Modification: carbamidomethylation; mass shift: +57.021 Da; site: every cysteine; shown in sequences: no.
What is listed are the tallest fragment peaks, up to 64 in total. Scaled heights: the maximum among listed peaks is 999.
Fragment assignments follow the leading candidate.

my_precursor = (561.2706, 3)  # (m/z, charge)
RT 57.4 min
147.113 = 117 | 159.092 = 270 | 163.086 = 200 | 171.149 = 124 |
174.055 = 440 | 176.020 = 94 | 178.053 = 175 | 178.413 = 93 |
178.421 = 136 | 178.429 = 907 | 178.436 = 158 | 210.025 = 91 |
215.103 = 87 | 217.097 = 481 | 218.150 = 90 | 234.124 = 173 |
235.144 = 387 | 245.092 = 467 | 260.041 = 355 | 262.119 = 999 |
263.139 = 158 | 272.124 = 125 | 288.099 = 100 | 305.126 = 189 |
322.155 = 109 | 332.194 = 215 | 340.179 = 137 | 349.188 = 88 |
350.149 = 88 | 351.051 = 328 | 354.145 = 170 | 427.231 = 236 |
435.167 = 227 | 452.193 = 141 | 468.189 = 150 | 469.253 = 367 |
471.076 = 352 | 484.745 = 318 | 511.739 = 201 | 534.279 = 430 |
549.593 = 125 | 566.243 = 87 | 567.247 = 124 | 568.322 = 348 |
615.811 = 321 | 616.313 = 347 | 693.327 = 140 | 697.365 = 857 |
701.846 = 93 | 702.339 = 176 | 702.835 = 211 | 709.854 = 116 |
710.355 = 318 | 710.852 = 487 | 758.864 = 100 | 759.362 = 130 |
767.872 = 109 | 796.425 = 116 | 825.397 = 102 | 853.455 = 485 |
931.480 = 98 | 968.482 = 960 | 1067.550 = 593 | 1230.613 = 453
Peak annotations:
147.113: y1+ +K
218.150: y2+ +A
332.194: y3+ +N
469.253: y4+ +H
568.322: y5+ +V
697.365: y6+ +E
349.188: y6++
796.425: y7+ +V
853.455: y8+ +G
427.231: y8++
968.482: y9+ +D
484.745: y9++
1067.550: y10+ +V
534.279: y10++
1230.613: y11+ +Y
615.811: y11++
710.852: y12++ +W[Trp->Kynurenin]
767.872: y13++ +N
262.119: b2+ +FN
452.193: b3+ +W[Trp->Kynurenin]
340.179: y6-H2O++
701.846: y12-H2O++
702.339: y12-NH3++
758.864: y13-H2O++
759.362: y13-NH3++
245.092: b2-NH3+
435.167: b3-NH3+
234.124: a2+
215.103: int. VD
235.144: int. YV-CO
263.139: int. YV
272.124: int. VDG
305.126: int. NW[Trp->Kynurenin]
354.145: int. W[Trp->Kynurenin]Y
468.189: int. NW[Trp->Kynurenin]Y
159.092: immonium W
616.313: y11++ iso1
702.835: y12-NH3++ iso1
Rank 1: FNW[Trp->Kynurenin]YVDGVEVHNAK, highly likely, 90%
Mods: oxidation to kynurenine on W3; Chemical formula: C77H108N20O23; Calculated mass: 1680.7896 Da; Precursor mass error: +0.2 ppm; Bond coverage: 13 of 13; Measured neutral mass: 1680.790 Da

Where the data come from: Species of origin: Homo sapiens. Recorded for this sample: material: synovial fluid, immunoprecipitated; clinical group: rheumatoid arthritis. Peptides were produced with trypsin as the protease. Fragmentation: HCD; instrument: Orbitrap Fusion Lumos.